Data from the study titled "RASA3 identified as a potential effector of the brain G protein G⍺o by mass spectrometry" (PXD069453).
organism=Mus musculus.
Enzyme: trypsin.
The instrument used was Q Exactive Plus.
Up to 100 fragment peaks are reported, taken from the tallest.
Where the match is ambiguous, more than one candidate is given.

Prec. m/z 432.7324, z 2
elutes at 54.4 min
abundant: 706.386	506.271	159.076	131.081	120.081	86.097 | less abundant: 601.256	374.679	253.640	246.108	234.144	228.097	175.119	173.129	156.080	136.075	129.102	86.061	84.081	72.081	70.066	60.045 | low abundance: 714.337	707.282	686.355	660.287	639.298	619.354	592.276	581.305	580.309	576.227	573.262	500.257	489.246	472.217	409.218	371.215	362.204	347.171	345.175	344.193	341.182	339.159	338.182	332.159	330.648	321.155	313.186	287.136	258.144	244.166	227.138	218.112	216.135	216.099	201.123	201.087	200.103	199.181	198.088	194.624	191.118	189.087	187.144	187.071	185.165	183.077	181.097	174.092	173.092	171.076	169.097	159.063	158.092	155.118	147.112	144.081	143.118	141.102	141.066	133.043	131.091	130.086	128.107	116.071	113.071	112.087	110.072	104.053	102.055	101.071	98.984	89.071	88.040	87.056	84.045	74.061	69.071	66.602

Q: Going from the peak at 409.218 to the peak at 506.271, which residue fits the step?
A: The step is 97.053; proline (P) has residue mass 97.053 and matches it.

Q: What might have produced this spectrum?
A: SASLPAYR - secure, 99%

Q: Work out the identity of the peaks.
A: 175.119 y(1)+ | 338.182 y(2)+ | 409.218 y(3)+ | 506.271 y(4)+ | 253.640 y(4)++ | 619.354 y(5)+ | 706.386 y(6)+ | 159.076 b(2)+ | 246.108 b(3)+ | 158.092 y(1)-NH3+ | 321.155 y(2)-NH3+ | 489.246 y(4)-NH3+ | 141.066 b(2)-H2O+ | 228.097 b(3)-H2O+ | 341.182 b(4)-H2O+ | 60.045 a(1)+ | 131.081 a(2)+ | 218.112 a(3)+ | 141.102 internal-PA-CO | 169.097 internal-PA | 173.129 internal-SL-CO | 201.123 internal-SL | 332.159 internal-PAY | 70.066 imm(P) | 86.097 imm(L/I) | 112.087 imm(R-NH3) | 136.075 imm(Y)

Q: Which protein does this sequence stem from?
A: Actin-binding LIM protein 3 (Ablim3, Q69ZX8), residues 582 to 589.

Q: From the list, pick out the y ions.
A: y1, y2, y3, y4, y5 and y6.

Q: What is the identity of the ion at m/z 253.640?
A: Peak m/z 253.640 -> y(4)++: the last 4 residues (PAYR), charge 2+.

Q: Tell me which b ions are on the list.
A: b2 and b3.